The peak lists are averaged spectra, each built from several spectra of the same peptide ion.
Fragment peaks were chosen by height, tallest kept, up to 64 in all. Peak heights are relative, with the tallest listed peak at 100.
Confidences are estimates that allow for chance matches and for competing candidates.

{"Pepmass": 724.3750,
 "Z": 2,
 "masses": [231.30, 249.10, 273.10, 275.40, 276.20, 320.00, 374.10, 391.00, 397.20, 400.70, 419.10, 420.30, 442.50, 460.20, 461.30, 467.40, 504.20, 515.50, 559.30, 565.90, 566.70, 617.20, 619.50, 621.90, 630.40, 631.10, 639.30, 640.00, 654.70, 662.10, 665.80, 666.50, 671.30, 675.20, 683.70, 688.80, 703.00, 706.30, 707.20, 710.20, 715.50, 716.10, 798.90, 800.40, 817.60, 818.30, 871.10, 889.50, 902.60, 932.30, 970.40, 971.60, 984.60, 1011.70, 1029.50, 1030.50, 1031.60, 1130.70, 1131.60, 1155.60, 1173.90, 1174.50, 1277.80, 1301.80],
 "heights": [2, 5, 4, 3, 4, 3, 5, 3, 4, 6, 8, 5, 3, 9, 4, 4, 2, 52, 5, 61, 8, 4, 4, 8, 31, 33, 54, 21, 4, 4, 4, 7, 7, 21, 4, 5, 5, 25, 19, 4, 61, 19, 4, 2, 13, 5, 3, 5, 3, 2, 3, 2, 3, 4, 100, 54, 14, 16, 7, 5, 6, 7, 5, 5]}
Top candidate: VAFTPDEEVGKGAK (confidence 0.99)
Modifications: none | Molecular formula: C64H102N16O22 | Protein: Peptidase T (pepT, P29745) | Position in protein: 167-180 | Taxon: Escherichia coli | Order taken from the database: G10-K14
Assignments: 419.10 b(4); 460.20 y(5); 461.30 y(5) isotope; 515.50 y(10)++; 559.30 y(6); 565.90 y(11)++; 630.40 y(12)-H2O++; 631.10 b(6); 639.30 y(12)++; 671.30 y(7)-NH3; 675.20 y(13)++; 715.50 parent-H2O++; 800.40 y(8)-NH3; 817.60 y(8); 889.50 b(8); 932.30 y(9); 970.40 b(9)-H2O; 971.60 b(9)-H2O isotope; 1029.50 y(10); 1030.50 y(10) isotope; 1130.70 y(11); 1131.60 y(11) isotope; 1155.60 b(11)-H2O

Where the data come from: This one is from Escherichia coli. Acquired with CID fragmentation. Expect fragment mass errors of up to 0.5 m/z.